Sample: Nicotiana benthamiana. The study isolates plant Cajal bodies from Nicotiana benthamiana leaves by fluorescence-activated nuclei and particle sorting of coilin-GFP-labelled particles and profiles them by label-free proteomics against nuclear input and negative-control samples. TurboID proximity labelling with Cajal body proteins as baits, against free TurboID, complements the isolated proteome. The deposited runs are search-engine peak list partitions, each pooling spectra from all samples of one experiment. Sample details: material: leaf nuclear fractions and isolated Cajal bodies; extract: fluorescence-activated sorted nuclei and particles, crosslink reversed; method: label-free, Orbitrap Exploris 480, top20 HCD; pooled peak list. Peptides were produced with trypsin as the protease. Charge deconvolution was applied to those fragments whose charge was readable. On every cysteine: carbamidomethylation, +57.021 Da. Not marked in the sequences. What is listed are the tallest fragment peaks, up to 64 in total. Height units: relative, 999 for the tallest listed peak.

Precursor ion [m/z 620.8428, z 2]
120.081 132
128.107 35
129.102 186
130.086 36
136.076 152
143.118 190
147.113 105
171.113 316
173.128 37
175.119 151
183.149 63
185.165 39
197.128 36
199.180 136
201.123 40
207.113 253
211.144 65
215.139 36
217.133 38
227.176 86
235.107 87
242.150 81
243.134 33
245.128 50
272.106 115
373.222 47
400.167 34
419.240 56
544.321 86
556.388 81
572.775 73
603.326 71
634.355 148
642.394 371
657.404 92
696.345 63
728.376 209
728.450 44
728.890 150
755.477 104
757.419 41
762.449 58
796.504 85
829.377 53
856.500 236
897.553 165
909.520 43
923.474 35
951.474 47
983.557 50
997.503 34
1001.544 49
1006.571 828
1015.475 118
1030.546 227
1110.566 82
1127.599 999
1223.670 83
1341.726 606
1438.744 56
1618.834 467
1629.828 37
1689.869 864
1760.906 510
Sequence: SFPFKPATAFK 0.98
Calculated monoisotopic mass: 1239.6652 Da
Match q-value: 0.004
Measured neutral mass: 1239.671 Da
Residues whose order the peaks leave open: S1-F2, P6-F10
Peaks accounted for:
* 120.081 = immonium F
* 129.102 = y1-H2O
* 130.086 = y1-NH3
* 147.113 = y1
* 207.113 = a2
* 235.107 = b2
* 634.355 = y6
* 762.449 = y7
* 909.520 = y8
* 1006.571 = y9